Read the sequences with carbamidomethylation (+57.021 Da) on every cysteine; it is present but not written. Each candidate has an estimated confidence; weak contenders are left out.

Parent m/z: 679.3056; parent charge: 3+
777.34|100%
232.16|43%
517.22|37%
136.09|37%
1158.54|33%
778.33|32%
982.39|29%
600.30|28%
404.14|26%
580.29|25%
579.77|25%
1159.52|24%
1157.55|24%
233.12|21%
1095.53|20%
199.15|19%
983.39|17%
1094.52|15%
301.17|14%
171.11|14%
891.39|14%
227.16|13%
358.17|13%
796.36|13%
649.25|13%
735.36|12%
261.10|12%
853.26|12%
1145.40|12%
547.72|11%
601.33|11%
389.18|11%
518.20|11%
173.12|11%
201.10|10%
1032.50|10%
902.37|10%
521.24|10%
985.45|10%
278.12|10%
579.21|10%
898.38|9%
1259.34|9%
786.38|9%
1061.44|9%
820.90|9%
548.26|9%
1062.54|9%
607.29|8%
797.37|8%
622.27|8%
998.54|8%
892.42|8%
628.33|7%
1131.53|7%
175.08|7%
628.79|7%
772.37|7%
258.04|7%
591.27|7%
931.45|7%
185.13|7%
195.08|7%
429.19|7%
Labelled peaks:
ion	m/z
y1 +R	175.08
y2 +G	232.16
y4 +GD	404.14
y5 +L	517.22
y7 +PY	777.34
y7^2	389.18
y8 +N	891.39
b2 +YH	301.17
b3 +G	358.17
b4 +Y	521.24
b4^2	261.10
b5 +Q	649.25
b6 +F	796.36
b7 +G	853.26
b8 +E	982.39
b9 +Y	1145.40
b16^2	931.45
Y immonium	136.09
y5 iso1	518.20
y7 iso1	778.33
b6 iso1	797.37
y8 iso1	892.42
b8 iso1	983.39
Suggested sequence: YHGYQFGEYNPYLGDGR (near certain, 99%)
Modified residues: none; Formula: C94H122N24O28; Precursor mass error: +4.4 ppm; Intensity explained: 48%; Bond coverage: 13 of 16; Organism: Trichodesmium erythraeum; Measured neutral mass: 2034.895 Da; Residues whose order the peaks leave open: Y1-H2, P11-Y12, G14-D15

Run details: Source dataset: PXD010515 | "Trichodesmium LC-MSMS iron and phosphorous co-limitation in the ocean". The sample analysed here came from Trichodesmium erythraeum IMS101. Sample conditions: strain: IMS101. Digestion was done with trypsin. MS instrument: Orbitrap Fusion. Fragment m/z values are accurate only to about 0.5.